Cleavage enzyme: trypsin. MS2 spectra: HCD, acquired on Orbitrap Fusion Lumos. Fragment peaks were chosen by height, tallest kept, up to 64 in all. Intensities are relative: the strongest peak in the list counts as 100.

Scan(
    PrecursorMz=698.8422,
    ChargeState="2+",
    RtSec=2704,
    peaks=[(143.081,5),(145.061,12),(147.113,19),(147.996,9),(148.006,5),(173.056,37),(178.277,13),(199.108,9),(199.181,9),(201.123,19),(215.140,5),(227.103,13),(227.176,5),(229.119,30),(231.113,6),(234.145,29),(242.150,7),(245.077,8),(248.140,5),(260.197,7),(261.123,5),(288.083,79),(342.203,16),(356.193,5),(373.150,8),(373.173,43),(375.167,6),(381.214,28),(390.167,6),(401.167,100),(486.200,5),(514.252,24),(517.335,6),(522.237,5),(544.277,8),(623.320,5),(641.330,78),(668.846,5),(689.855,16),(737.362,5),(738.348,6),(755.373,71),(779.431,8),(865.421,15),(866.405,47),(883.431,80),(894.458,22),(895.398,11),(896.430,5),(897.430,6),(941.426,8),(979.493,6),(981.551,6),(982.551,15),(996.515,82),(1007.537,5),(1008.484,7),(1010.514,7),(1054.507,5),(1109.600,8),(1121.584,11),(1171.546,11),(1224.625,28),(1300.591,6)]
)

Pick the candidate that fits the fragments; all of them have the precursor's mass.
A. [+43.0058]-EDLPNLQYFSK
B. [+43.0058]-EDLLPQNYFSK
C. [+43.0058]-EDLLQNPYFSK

Best fit: C
Match counts for b and y ions: 10 for A, 12 for B and 14 for C.

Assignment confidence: 90%
Annotation:
* 147.113 = y1
* 234.145 = y2
* 381.214 = y3
* 544.277 = y4
* 641.330 = y5
* 755.373 = y6
* 883.431 = y7
* 996.515 = y8
* 1109.600 = y9
* 1224.625 = y10
* 173.056 = b1
* 288.083 = b2
* 401.167 = b3
* 514.252 = b4
* 623.320 = y5-H2O
* 737.362 = y6-H2O
* 865.421 = y7-H2O
* 866.405 = y7-NH3
* 979.493 = y8-NH3
* 738.348 = b6-H2O
* 145.061 = a1
* 373.173 = a3
* 199.181 = LL-CO internal
* 201.123 = DL-CO internal
* 227.176 = LL internal
* 229.119 = DL internal
* 242.150 = LQ internal
* 261.123 = PY internal
* 342.203 = DLL internal
* 356.193 = LQN internal
* 375.167 = NPY internal
* 522.237 = NPYF internal